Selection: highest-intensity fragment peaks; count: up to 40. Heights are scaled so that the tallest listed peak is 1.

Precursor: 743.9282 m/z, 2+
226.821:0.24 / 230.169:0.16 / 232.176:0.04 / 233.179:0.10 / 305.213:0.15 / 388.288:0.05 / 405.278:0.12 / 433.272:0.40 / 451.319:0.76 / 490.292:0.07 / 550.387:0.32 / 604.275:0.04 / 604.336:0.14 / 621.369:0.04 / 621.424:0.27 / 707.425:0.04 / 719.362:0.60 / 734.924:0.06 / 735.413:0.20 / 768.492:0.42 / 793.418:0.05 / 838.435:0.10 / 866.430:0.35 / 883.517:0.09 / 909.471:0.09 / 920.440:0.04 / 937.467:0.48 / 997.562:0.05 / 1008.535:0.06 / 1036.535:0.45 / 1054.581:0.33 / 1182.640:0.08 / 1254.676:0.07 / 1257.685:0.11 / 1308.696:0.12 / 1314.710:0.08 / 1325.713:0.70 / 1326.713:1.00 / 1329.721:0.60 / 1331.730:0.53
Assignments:
intact tag 305.213
a1 405.278
b1 433.272
y1 451.319
b2 490.292
y2 550.387
b3 604.336
y3 621.424
b4 719.362
precursor-H2O^2 734.924
precursor-NH3^2 735.413
y4 768.492
a5 838.435
b5 866.430
y5 883.517
a6 909.471
b6-NH3 920.440
b6 937.467
y6 997.562
a7 1008.535
b7 1036.535
y7 1054.581
Plausible peptides:
- [+304.2071]-QGNDFAVK[+304.2071]	0.99
PTMs: a TMTpro tag on the N-terminus and a TMTpro tag on K8 | Calculated monoisotopic mass: 1485.8437 Da | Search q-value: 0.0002 | Protein match: Putative metal-dependent hydrolase (Bd2896, Q6MJ87) | Species: Bdellovibrio bacteriovorus | Order not fixed by the main ion series: none

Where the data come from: Source organism: Bdellovibrio bacteriovorus HD100. Enzyme: trypsin. For these measurements the instrument was Orbitrap Fusion Lumos.